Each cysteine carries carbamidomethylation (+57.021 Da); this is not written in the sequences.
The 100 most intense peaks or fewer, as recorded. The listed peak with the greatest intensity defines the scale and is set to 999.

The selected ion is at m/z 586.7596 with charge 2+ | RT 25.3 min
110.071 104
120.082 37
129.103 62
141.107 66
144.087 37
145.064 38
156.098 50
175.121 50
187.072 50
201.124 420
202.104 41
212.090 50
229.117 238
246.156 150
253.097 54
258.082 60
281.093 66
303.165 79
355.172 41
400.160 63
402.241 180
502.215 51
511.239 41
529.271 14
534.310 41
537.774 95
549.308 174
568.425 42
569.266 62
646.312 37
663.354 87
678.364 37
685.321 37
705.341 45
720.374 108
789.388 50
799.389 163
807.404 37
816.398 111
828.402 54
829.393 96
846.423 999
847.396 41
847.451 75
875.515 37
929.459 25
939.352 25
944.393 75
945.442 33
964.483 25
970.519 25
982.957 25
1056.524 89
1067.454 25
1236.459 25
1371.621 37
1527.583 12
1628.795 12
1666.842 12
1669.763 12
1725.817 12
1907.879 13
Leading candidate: DIGS(ph)GNFGVAR
Confidence: 99%
Precursor mass error: +2.0 ppm; Intensity explained: 56%; Bonds covered: 7 of 10; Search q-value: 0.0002; Precursor neutral mass: 1171.505 Da; Order taken from the database: D1-I2, G3-S4, G8-V9
Peak annotations:
| m/z | ion |
|---|---|
| 175.121 | y1 |
| 246.156 | y2 |
| 402.241 | y4 |
| 549.308 | y5 |
| 663.354 | y6 |
| 720.374 | y7 |
| 944.393 | y9 |
| 229.117 | b2 |
| 789.388 | y8-H3PO4 |
| 846.423 | y9-H3PO4 |
| 829.393 | b9-H3PO4 |
| 201.124 | a2 |
| 537.774 | prec-H3PO4++ |
| 120.082 | imm F |

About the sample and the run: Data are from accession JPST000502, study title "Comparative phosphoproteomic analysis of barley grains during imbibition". The study asks how after-ripening, which reduces grain dormancy, changes phosphosignaling in barley embryos during water imbibition. Freshly harvested and after-ripened half-grains were imbibed for 0, 1, 3 and 10 h, and the phosphoproteomes of the dissected embryos were compared. Protease for the digest: trypsin. Source instrument: TripleTOF 5600.